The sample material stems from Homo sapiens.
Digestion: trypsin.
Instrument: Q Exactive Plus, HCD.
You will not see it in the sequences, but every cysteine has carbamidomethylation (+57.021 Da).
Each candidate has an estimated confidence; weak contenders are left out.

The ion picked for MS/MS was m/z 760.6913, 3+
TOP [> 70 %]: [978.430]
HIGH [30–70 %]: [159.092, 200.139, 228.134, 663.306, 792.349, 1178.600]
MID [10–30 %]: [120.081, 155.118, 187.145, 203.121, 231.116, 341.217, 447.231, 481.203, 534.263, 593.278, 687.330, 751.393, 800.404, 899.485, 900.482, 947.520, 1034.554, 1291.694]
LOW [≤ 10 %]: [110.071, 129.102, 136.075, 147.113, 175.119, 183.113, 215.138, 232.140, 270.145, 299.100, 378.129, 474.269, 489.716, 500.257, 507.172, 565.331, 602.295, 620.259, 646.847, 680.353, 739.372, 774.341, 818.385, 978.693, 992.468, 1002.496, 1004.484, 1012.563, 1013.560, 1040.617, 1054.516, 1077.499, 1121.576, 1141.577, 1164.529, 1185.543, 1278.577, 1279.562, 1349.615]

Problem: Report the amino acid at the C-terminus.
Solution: Arginine, R.

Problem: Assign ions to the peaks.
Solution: 175.119 (y(1) +R) | 232.140 (y(2) +G) | 447.231 (y(4) +SQ) | 534.263 (y(5) +S) | 663.306 (y(6) +E) | 792.349 (y(7) +E) | 978.430 (y(8) +W) | 489.716 (y(8)^2) | 1077.499 (y(9) +V) | 1164.529 (y(10) +S) | 1278.577 (y(11) +N) | 1349.615 (y(12) +A) | 231.116 (b(2) +VM) | 1002.496 (b(10)) | 774.341 (y(7)-18) | 481.203 (y(8)-17^2) | 500.257 (b(5)-18) | 203.121 (a(2)) | 159.092 (W immonium)

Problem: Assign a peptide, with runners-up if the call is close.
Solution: {"VMSSIGNELANSVWEESSQGR": "near certain"}